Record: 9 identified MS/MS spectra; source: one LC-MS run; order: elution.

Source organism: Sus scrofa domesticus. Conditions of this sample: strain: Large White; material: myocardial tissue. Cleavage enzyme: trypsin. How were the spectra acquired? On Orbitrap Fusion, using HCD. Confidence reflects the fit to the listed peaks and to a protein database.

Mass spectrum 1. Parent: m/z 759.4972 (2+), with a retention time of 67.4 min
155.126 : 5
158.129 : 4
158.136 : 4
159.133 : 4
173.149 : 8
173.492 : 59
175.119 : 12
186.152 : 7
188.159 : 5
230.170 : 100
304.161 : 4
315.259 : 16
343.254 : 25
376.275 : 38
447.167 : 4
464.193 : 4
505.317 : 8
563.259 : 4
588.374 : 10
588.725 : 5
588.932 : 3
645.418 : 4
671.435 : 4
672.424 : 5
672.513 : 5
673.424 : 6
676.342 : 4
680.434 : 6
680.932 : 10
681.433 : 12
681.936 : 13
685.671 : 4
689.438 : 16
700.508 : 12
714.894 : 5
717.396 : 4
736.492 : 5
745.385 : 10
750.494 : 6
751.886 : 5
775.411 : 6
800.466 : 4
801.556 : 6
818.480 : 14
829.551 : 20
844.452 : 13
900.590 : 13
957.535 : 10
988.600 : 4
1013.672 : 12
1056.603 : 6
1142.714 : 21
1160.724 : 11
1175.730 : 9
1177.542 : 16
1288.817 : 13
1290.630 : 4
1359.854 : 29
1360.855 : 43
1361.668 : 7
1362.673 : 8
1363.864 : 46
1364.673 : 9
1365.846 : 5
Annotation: 376.275 [y1+]; 505.317 [y2+]; 689.438 [y4+]; 818.480 [y5+]; 1175.730 [y6+]; 588.374 [y6++]; 343.254 [b1+]; 700.508 [b2+]; 829.551 [b3+]; 900.590 [b4+]; 1013.672 [b5+]; 1142.714 [b6+]; 800.466 [y5-H2O+]; 315.259 [a1+]; 672.513 [a2+]; 801.556 [a3+]; 750.494 [prec-H2O++]; 230.170 [intact tag]
Suggested sequence: [TMT6plex]-LK[TMT6plex]EALEK[TMT6plex]
ID confidence: 95%
Likely also present: [TMT6plex]-IC[Carbamidomethyl]NQVLVC[Carbamidomethyl]ER [z=2] - 175.119 [y1+]; 304.161 [y2+]; 464.193 [y3+]; 563.259 [y4+]; 676.342 [y5+]; 745.385 [b4+]; 775.411 [y6+]; 844.452 [b5+]; 957.535 [b6+]; 1056.603 [b7+]; 1177.542 [y9+]

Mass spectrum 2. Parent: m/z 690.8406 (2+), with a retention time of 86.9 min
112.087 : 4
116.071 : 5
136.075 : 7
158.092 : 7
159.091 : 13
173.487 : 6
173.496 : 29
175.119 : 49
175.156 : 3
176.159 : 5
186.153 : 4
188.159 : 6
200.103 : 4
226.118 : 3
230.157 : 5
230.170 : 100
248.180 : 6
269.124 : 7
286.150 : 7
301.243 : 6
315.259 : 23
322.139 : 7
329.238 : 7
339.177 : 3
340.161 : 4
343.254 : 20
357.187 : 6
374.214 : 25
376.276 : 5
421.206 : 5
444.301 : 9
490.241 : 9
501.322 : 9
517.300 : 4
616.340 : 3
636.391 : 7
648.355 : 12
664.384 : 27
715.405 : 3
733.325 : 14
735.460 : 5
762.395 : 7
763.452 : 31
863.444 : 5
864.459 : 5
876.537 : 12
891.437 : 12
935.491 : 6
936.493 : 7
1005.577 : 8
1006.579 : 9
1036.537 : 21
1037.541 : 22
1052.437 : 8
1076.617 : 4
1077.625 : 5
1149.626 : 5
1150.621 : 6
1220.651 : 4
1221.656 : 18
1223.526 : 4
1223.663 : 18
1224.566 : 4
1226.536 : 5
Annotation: 175.119 [y1+]; 490.241 [y3+]; 733.325 [y5+]; 1052.437 [y8+]; 329.238 [b1+]; 648.355 [b4+]; 762.395 [b5+]; 891.437 [b6+]; 158.092 [y1-NH3+]; 286.150 [y2-H2O+]; 301.243 [a1+]; 863.444 [a6+]; 112.087 [imm(R-NH3)]; 159.091 [imm(W)]; 230.170 [intact tag]
Suggested sequence: [TMT6plex]-VGFDNEWER
ID confidence: 99%
Likely also present: [TMT6plex]-ITGYVIEAQR [z=2] - 374.214 [y3+]; 444.301 [b2+]; 501.322 [b3+]; 616.340 [y5+]; 664.384 [b4+]; 715.405 [y6+]; 763.452 [b5+]; 876.537 [b6+]; 935.491 [y8+]; 1005.577 [b7+]; 1036.537 [y9+]; 1076.617 [b8+]

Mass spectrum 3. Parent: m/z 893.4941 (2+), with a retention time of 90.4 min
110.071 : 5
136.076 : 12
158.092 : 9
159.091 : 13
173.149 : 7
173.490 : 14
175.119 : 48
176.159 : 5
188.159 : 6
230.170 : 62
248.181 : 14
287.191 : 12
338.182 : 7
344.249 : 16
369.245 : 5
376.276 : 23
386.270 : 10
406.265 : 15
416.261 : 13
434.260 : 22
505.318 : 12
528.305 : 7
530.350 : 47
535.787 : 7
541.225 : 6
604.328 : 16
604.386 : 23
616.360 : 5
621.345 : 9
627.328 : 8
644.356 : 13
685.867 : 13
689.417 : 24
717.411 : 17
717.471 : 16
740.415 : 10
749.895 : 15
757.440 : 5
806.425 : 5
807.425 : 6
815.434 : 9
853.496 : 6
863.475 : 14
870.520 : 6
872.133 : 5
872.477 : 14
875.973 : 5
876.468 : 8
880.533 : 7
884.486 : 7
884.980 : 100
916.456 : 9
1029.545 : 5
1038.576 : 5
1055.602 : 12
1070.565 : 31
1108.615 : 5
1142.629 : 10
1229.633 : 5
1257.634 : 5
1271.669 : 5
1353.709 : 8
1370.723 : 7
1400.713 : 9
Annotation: 175.119 [y1+]; 416.261 [y3+]; 916.456 [y7+]; 1029.545 [y8+]; 1142.629 [y9+]; 1271.669 [y10+]; 1400.713 [y11+]; 386.270 [b1+]; 644.356 [b3+]; 757.440 [b4+]; 870.520 [b5+]; 1055.602 [b7+]; 528.305 [b7++]; 621.345 [b8++]; 1370.723 [b9+]; 685.867 [b9++]; 749.895 [b10++]; 158.092 [y1-NH3+]; 627.328 [b3-NH3+]; 740.415 [b4-NH3+]; 853.496 [b5-NH3+]; 1038.576 [b7-NH3+]; 1353.709 [b9-NH3+]; 616.360 [a3+]; 884.486 [prec-H2O++]; 884.980 [prec-NH3++]; 159.091 [imm(W)]; 230.170 [intact tag]
Suggested sequence: [TMT6plex]-REELIANWEQIR
ID confidence: 99%

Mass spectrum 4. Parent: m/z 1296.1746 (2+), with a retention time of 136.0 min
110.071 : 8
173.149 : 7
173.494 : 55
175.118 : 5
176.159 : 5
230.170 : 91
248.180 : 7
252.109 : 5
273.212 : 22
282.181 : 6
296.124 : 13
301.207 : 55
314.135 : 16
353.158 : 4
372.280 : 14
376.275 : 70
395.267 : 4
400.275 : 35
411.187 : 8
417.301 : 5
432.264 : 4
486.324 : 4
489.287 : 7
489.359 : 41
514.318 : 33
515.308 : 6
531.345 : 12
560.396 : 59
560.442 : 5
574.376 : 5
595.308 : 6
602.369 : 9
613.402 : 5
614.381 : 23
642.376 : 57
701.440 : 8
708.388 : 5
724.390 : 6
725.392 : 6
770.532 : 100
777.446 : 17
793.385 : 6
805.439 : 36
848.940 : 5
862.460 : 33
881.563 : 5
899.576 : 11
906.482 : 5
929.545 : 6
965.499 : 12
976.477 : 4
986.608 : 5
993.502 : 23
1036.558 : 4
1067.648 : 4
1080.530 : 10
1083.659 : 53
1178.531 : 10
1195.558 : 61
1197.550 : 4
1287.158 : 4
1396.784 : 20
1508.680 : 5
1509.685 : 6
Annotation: 376.275 [y1+]; 489.359 [y2+]; 560.396 [y3+]; 770.532 [y5+]; 899.576 [y6+]; 986.608 [y7+]; 1083.659 [y8+]; 1396.784 [y11+]; 301.207 [b1+]; 400.275 [b2+]; 514.318 [b3+]; 642.376 [b4+]; 805.439 [b5+]; 862.460 [b6+]; 993.502 [b7+]; 1080.530 [b8+]; 1195.558 [b9+]; 1508.680 [b12+]; 881.563 [y6-H2O+]; 976.477 [b7-NH3+]; 1178.531 [b9-NH3+]; 273.212 [a1+]; 372.280 [a2+]; 486.324 [a3+]; 614.381 [a4+]; 777.446 [a5+]; 1287.158 [prec-H2O++]; 282.181 [int(PIA)]; 296.124 [int(PSE-H2O)]; 314.135 [int(PSE)]; 395.267 [int(PIAL)]; 411.187 [int(PSEP)]; 595.308 [int(PSEPIA)]; 230.170 [intact tag]; 1509.685 [b12+ 13C]
Suggested sequence: [TMT6plex]-AVNQYGMSDPSEPSEPIALK[TMT6plex]
ID confidence: 99%

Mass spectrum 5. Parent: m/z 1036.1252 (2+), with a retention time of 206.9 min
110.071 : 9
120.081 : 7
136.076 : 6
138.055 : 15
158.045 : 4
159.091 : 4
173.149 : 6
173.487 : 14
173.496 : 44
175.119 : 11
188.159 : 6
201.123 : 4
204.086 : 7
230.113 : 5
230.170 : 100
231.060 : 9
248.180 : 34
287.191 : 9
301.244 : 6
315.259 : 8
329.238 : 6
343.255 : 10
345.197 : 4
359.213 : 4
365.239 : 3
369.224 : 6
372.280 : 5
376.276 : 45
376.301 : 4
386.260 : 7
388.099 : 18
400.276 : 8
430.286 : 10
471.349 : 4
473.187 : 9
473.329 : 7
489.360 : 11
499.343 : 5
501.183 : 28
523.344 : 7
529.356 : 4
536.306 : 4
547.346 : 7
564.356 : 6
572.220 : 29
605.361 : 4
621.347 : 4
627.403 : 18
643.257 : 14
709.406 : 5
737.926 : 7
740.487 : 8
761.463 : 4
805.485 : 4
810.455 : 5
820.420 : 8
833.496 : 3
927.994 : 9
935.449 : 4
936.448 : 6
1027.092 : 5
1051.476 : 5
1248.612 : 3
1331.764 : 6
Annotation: 376.276 [y1+]; 564.356 [y3+]; 1331.764 [y10+]; 329.238 [b1+]; 386.260 [b2+]; 499.343 [b3+]; 627.403 [b4+]; 740.487 [b5+]; 301.244 [a1+]; 471.349 [a3+]; 230.170 [intact tag]
Suggested sequence: [TMT6plex]-VGIQLPEVELTVSTK[TMT6plex]
ID confidence: 99%

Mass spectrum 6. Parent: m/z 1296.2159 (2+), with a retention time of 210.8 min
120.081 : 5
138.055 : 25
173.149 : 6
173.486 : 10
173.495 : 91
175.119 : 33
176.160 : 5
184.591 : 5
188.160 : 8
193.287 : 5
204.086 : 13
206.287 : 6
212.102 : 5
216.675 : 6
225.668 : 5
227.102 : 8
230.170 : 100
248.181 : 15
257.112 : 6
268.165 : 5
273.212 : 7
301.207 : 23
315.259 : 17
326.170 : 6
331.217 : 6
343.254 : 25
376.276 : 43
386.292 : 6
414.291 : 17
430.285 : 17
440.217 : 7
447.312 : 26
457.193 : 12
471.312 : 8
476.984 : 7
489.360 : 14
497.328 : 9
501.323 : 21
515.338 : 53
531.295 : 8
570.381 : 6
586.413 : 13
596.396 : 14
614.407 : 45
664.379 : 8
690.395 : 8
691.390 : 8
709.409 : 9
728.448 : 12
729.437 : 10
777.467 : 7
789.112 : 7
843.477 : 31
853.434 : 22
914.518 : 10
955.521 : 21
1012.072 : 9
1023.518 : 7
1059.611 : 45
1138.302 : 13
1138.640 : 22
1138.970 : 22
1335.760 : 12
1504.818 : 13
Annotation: 175.119 [y1+]; 955.521 [y8+]; 1335.760 [y12+]; 343.254 [b1+]; 430.285 [b2+]; 501.323 [b3+]; 614.407 [b4+]; 728.448 [b5+]; 843.477 [b6+]; 914.518 [b7+]; 596.396 [b4-H2O+]; 315.259 [a1+]; 586.413 [a4+]; 268.165 [int(PAV)]; 440.217 [int(PNVE)]; 230.170 [intact tag]
Suggested sequence: [TMT6plex]-ISAINDAGVGEPAVIPNVEIVER
ID confidence: 90%

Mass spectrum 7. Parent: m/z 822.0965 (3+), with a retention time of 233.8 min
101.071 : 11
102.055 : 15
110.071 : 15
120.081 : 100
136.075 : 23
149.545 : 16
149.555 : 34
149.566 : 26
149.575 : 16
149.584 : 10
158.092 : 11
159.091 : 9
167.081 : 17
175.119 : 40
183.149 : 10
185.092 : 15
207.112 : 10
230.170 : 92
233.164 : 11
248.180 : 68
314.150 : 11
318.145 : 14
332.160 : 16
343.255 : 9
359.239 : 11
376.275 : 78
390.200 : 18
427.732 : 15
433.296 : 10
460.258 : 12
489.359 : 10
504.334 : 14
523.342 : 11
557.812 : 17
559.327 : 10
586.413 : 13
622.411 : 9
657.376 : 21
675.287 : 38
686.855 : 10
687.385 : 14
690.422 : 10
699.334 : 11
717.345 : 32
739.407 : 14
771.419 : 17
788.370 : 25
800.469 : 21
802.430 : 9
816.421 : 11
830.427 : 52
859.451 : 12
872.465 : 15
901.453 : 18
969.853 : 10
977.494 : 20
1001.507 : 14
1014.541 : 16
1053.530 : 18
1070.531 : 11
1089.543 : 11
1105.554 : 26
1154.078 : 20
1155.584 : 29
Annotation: 175.119 [y1+]; 359.239 [y3+]; 859.451 [y7+]; 557.812 [y9++]; 686.855 [y11++]; 460.258 [b2+]; 559.327 [b3+]; 687.385 [b4+]; 800.469 [b5+]; 1053.530 [b15++]; 158.092 [y1-NH3+]; 816.421 [prec-NH3+++]; 101.071 [imm(Q)]; 102.055 [imm(E)]; 136.075 [imm(Y)]; 230.170 [intact tag]
Suggested sequence: [TMT6plex]-ETVQLYEEEVRELEEALR
ID confidence: 99%

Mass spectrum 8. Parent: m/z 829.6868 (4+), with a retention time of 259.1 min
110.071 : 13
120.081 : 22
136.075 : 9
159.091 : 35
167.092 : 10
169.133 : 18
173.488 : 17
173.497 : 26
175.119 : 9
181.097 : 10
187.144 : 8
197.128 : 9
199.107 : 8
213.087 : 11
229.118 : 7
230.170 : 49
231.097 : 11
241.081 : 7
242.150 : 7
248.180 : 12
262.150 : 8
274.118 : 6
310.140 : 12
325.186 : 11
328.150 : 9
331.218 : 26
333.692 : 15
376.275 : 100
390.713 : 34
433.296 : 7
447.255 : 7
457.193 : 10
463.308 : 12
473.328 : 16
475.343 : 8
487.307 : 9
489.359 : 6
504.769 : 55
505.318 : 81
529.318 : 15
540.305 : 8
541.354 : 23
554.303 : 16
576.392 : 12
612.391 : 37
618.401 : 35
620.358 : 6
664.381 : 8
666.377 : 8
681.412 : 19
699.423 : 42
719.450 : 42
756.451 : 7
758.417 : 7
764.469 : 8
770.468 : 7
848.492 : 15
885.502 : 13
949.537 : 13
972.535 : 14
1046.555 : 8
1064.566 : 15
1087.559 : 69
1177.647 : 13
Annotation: 376.275 [y1+]; 505.318 [y2+]; 618.401 [y3+]; 719.450 [y4+]; 848.492 [y5+]; 949.537 [y6+]; 1064.566 [y7+]; 1177.647 [y8+]; 331.218 [b1+]; 541.354 [b3+]; 612.391 [b4+]; 699.423 [b5+]; 885.502 [b6+]; 972.535 [b7+]; 1087.559 [b8+]; 487.307 [y2-H2O+]; 1046.555 [y7-H2O+]; 681.412 [b5-H2O+]; 169.133 [int(PV-CO)]; 181.097 [int(PT-H2O)]; 197.128 [int(PV)]; 199.107 [int(PT)]; 213.087 [int(DP)]; 229.118 [int(LD)]; 231.097 [int(TE)]; 242.150 [int(AGI)]; 274.118 [int(SW)]; 310.140 [int(PTE-H2O)]; 325.186 [int(GPVA)]; 328.150 [int(PTE)]; 457.193 [int(PTEE)]; 159.091 [imm(W)]; 230.170 [intact tag]
Suggested sequence: [TMT6plex]-TPLASWSDPTEETGPVAGILDTETLEK[TMT6plex]
ID confidence: 99%

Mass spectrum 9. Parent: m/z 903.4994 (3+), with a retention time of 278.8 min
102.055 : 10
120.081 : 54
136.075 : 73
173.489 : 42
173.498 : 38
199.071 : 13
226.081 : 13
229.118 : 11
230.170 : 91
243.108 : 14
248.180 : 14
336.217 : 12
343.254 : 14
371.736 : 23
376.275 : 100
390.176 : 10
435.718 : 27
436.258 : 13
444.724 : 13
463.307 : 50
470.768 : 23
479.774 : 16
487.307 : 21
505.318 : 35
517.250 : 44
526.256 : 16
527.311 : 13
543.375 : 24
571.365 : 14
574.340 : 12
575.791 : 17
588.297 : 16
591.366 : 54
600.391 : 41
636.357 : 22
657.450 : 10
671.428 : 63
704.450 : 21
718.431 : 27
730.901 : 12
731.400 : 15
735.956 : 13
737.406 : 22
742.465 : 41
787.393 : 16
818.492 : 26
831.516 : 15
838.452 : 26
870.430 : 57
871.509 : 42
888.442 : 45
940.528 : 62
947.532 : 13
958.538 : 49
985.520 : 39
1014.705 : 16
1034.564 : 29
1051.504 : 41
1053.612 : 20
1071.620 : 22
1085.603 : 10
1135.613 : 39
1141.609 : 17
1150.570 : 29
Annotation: 376.275 [y1+]; 463.307 [y2+]; 591.366 [y3+]; 704.450 [y4+]; 818.492 [y5+]; 947.532 [y6+]; 1034.564 [y7+]; 1135.613 [y8+]; 487.307 [b3+]; 600.391 [b4+]; 671.428 [b5+]; 742.465 [b6+]; 871.509 [b7+]; 958.538 [b8+]; 1071.620 [b9+]; 574.340 [y3-NH3+]; 940.528 [b8-H2O+]; 1053.612 [b9-H2O+]; 243.108 [int(NQ)]; 390.176 [int(FNQ)]; 102.055 [imm(E)]; 120.081 [imm(F)]; 230.170 [intact tag]
Suggested sequence: [TMT6plex]-SGILAAESIFNQLTSENLQSK[TMT6plex]
ID confidence: 99%
Likely also present: [TMT6plex]-WGDAGATYVVESTGVFTTMEK[TMT6plex] [z=3] - 505.318 [y2+]; 588.297 [b3+]; 636.357 [y3+]; 737.406 [y4+]; 787.393 [b6+]; 838.452 [y5+]; 888.442 [b7+]; 985.520 [y6+]; 1051.504 [b8+]; 1141.609 [y8+]; 1150.570 [b9+]